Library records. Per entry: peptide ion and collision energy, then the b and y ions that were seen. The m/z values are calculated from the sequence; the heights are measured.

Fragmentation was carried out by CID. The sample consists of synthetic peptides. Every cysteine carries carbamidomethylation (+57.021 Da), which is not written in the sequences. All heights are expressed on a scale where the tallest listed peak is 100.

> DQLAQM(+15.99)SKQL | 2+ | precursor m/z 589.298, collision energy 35
244.0928 ... 30 b2 | 260.1605 ... 15 y2 | 357.1768 ... 23 b3 | 388.2554 ... 6 y3 | 411.2129 ... 5 y7++ | 428.2140 ... 17 b4 | 459.7211 ... 15 b8++ | 467.7549 ... 29 y8++ | 475.2875 ... 8 y4 | 523.7504 ... 100 b9++ |
531.7842 ... 5 y9++ | 556.2725 ... 8 b5 | 622.3229 ... 11 y5 | 703.3079 ... 12 b6 | 750.3815 ... 18 y6 | 790.3400 ... 10 b7 | 821.4186 ... 30 y7 | 918.4349 ... 65 b8 | 934.5026 ... 22 y8 | 1046.4935 ... 8 b9

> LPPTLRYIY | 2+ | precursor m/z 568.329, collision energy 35
182.0812 ... 10 y1 | 211.1441 ... 7 b2 | 295.1652 ... 4 y2 | 409.2445 ... 1 b4 | 414.7343 ... 2 y6++ | 421.2502 ... 8 b7++ | 458.2286 ... 1 y3 | 463.2607 ... 40 y7++ | 477.7922 ... 59 b8++ | 511.7871 ... 100 y8++ |
522.3286 ... 3 b5 | 614.3297 ... 2 y4 | 727.4138 ... 3 y5 | 828.4614 ... 2 y6 | 841.4930 ... 4 b7 | 925.5142 ... 39 y7 | 954.5771 ... 13 b8 | 1022.5670 ... 6 y8

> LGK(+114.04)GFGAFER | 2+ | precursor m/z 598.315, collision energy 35
175.1190 ... 2 y1 | 304.1616 ... 6 y2 | 413.2507 ... 61 b3 | 451.2299 ... 21 y3 | 470.2722 ... 11 b4 | 511.2587 ... 1 b9++ | 513.2618 ... 98 y8++ | 522.2671 ... 8 y4 | 541.7725 ... 43 y9++ | 579.2885 ... 48 y5 |
617.3406 ... 21 b5 | 674.3621 ... 4 b6 | 726.3569 ... 21 y6 | 745.3992 ... 11 b7 | 783.3784 ... 100 y7 | 892.4676 ... 6 b8 | 1021.5101 ... 5 b9 | 1025.5164 ... 2 y8 | 1082.5377 ... 2 y9

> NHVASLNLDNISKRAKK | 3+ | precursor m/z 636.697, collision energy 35
252.1091 ... 16 b2 | 315.7241 ... 2 y5++ | 346.2449 ... 1 y3 | 351.1775 ... 12 b3 | 359.2401 ... 2 y6++ | 422.2146 ... 4 b4 | 425.2325 ... 2 b8++ | 472.8036 ... 13 y8++ | 502.3460 ... 5 y4 | 509.2467 ... 3 b5 |
530.3171 ... 5 y9++ | 539.7675 ... 3 b10++ | 586.8591 ... 9 y10++ | 596.3094 ... 7 b11++ | 622.3307 ... 18 b6 | 630.4410 ... 1 y5 | 643.8806 ... 2 y11++ | 700.4226 ... 9 y12++ | 703.8730 ... 3 b13++ | 717.4730 ... 11 y6 |
736.3737 ... 5 b7 | 743.9387 ... 21 y13++ | 779.4572 ... 97 y14++ | 781.9235 ... 6 b14++ | 817.4421 ... 3 b15++ | 828.9914 ... 100 y15++ | 830.5571 ... 13 y7 | 849.4577 ... 4 b8 | 881.4896 ... 23 b16++ | 897.5209 ... 3 y16++ |
944.6000 ... 4 y8 | 964.4847 ... 4 b9 | 1059.6270 ... 2 y9

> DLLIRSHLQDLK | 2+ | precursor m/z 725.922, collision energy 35
229.1183 ... 2 b2 | 260.1969 ... 22 y2 | 342.2024 ... 6 b3 | 349.7134 ... 2 b6++ | 375.2238 ... 7 y3 | 377.2163 ... 2 y6++ | 418.2429 ... 1 b7++ | 455.2864 ... 3 b4 | 474.7849 ... 3 b8++ | 498.7829 ... 3 y8++ |
503.2824 ... 8 y4 | 538.8142 ... 12 b9++ | 555.3250 ... 3 y9++ | 596.3276 ... 100 b10++ | 611.3875 ... 15 b5 | 611.8669 ... 9 y10++ | 616.3665 ... 6 y5 | 652.8697 ... 33 b11++ | 668.4090 ... 45 y11++ | 698.4196 ... 11 b6 |
753.4254 ... 4 y6 | 835.4785 ... 14 b7 | 840.4574 ... 9 y7 | 948.5625 ... 15 b8 | 996.5585 ... 9 y8 | 1076.6211 ... 19 b9 | 1109.6426 ... 2 y9 | 1191.6481 ... 55 b10 | 1304.7321 ... 5 b11

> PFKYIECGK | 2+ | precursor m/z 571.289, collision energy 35
204.1343 ... 2 y2 | 245.1284 ... 20 b2 | 364.1649 ... 25 y3 | 373.2234 ... 16 b3 | 449.2286 ... 26 y7++ | 493.2075 ... 18 y4 | 522.7628 ... 24 y8++ | 536.2867 ... 21 b4 | 606.2916 ... 37 y5 | 649.3708 ... 10 b5 |
769.3549 ... 100 y6 | 778.4134 ... 17 b6 | 897.4499 ... 62 y7 | 938.4440 ... 4 b7 | 995.4655 ... 3 b8 | 1044.5183 ... 9 y8

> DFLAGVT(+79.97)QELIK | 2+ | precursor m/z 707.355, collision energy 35
260.1969 ... 16 y2 | 263.1026 ... 33 b2 | 373.2809 ... 19 y3 | 376.1867 ... 49 b3 | 406.2017 ... 3 y6++ | 447.2238 ... 32 b4 | 455.7359 ... 3 y7++ | 484.2466 ... 9 y8++ | 502.3235 ... 29 y4 | 504.2453 ... 13 b5 |
519.7652 ... 21 y9++ | 576.3073 ... 64 y10++ | 603.3137 ... 49 b6 | 630.3821 ... 21 y5 | 649.8414 ... 80 y11++ | 784.3277 ... 2 b7 | 811.3961 ... 58 y6 | 910.4645 ... 12 y7 | 912.3863 ... 7 b8 | 967.4860 ... 100 y8 |
1038.5231 ... 57 y9 | 1041.4288 ... 13 b9 | 1151.6072 ... 15 y10 | 1154.5129 ... 19 b10 | 1267.5970 ... 60 b11

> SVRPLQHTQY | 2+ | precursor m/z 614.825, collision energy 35
310.1397 ... 6 y2 | 343.2088 ... 19 b3 | 409.7352 ... 12 b7++ | 411.1874 ... 7 y3 | 460.2591 ... 36 b8++ | 521.7751 ... 8 y8++ | 524.2883 ... 100 b9++ | 548.2463 ... 18 y4 | 553.3456 ... 13 b5 | 571.3093 ... 1 y9++ |
676.3049 ... 3 y5 | 681.4042 ... 47 b6 | 818.4631 ... 45 b7 | 886.4418 ... 18 y7 | 919.5108 ... 26 b8 | 1042.5428 ... 1 y8

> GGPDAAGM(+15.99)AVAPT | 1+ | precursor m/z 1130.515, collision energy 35
662.3178 ... 2 y7 | 673.2610 ... 2 b8 | 733.3549 ... 1 y8 | 744.2981 ... 6 b9 | 804.3920 ... 2 y9 | 843.3665 ... 31 b10 | 914.4036 ... 100 b11 | 1011.4564 ... 4 b12 | 1016.4717 ... 2 y11

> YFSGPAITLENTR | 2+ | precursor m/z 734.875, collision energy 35
276.1666 ... 5 y2 | 311.1390 ... 24 b2 | 390.2096 ... 28 y3 | 398.1711 ... 20 b3 | 455.1925 ... 7 b4 | 459.2562 ... 1 y8++ | 507.7826 ... 24 y9++ | 519.2521 ... 34 y4 | 536.2933 ... 15 y10++ | 552.2453 ... 2 b5 |
579.8093 ... 68 y11++ | 623.2824 ... 14 b6 | 632.3362 ... 37 y5 | 653.3435 ... 15 y12++ | 837.4141 ... 10 b8 | 846.4680 ... 38 y7 | 917.5051 ... 10 y8 | 950.4982 ... 14 b9 | 1014.5579 ... 77 y9 | 1071.5793 ... 44 y10 |
1079.5408 ... 9 b10 | 1158.6113 ... 100 y11 | 1193.5837 ... 3 b11 | 1294.6313 ... 2 b12

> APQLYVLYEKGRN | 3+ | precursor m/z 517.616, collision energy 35
169.0972 ... 4 b2 | 346.1833 ... 4 y3 | 383.6957 ... 11 y6++ | 410.2398 ... 7 b4 | 440.2378 ... 16 y7++ | 474.2783 ... 7 y4 | 489.7720 ... 11 y8++ | 571.3036 ... 33 y9++ | 573.3031 ... 2 b5 | 603.3209 ... 4 y5 |
627.8457 ... 67 y10++ | 672.3715 ... 2 b6 | 691.8750 ... 100 y11++ | 740.4014 ... 13 y12++ | 766.3842 ... 4 y6 | 785.4556 ... 2 b7

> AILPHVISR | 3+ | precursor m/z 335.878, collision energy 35
175.1190 ... 2 y1 | 185.1284 ... 16 b2 | 298.2125 ... 3 b3 | 306.1848 ... 18 y5++ | 354.7112 ... 18 y6++ | 375.2350 ... 1 y3 | 411.2532 ... 100 y7++ | 467.7953 ... 6 y8++ | 474.3035 ... 1 y4

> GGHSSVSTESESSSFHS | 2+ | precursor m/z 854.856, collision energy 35
252.1091 ... 7 b3 | 339.1411 ... 21 b4 | 421.6856 ... 2 b9++ | 477.2092 ... 10 y4 | 525.2416 ... 23 b6 | 529.7229 ... 2 b11++ | 549.2227 ... 4 y10++ | 564.2413 ... 20 y5 | 651.2733 ... 18 y6 | 713.3213 ... 4 b8 |
729.3050 ... 3 y14++ | 733.8051 ... 3 b15++ | 780.3159 ... 20 y7 | 797.8344 ... 100 y15++ | 802.3346 ... 71 b16++ | 842.3639 ... 10 b9 | 867.3479 ... 12 y8 | 1058.4385 ... 17 b11 | 1145.4706 ... 15 b12 | 1184.4702 ... 41 y11 |
1232.5026 ... 4 b13 | 1370.5707 ... 28 y13 | 1457.6027 ... 34 y14 | 1466.6030 ... 3 b15